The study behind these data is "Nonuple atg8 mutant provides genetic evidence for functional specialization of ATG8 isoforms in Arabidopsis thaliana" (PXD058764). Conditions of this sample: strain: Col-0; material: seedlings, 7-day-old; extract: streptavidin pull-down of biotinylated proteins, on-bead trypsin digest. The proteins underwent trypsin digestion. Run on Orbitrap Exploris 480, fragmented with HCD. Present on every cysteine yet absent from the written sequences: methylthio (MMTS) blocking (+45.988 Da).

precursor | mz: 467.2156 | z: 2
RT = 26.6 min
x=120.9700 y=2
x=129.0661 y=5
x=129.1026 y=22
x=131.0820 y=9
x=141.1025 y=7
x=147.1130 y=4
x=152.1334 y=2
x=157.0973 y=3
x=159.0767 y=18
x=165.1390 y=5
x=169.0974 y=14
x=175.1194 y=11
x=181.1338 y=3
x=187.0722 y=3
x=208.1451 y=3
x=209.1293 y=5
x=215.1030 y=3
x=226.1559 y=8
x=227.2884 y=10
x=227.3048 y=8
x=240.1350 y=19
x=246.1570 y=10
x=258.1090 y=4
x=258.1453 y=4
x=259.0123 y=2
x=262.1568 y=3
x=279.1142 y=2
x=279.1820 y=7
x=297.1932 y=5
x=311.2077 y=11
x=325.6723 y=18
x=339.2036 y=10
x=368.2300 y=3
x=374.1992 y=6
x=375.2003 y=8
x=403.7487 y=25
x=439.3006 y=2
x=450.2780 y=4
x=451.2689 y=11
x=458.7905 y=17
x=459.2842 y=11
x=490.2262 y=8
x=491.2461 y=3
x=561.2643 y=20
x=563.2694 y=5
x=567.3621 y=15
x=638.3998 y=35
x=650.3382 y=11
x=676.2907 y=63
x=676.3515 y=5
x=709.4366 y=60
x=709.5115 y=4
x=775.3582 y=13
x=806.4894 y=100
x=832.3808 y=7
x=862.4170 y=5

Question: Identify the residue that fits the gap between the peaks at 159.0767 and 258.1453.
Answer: The gap equals 99.0686 and corresponds to valine (V), which has a residue mass of 99.0684.

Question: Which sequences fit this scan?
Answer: TGVDADEAR - 0.99

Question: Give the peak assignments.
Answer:
131.0820 → a2
159.0767 → b2
175.1194 → y1
240.1350 → b3-H2O
246.1570 → y2
258.1453 → b3
375.2003 → y3
490.2262 → y4
561.2643 → y5
676.2907 → y6
775.3582 → y7
832.3808 → y8

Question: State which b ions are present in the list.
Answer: b2 and b3.

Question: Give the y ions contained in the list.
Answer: y1, y2, y3, y4, y5, y6, y7 and y8.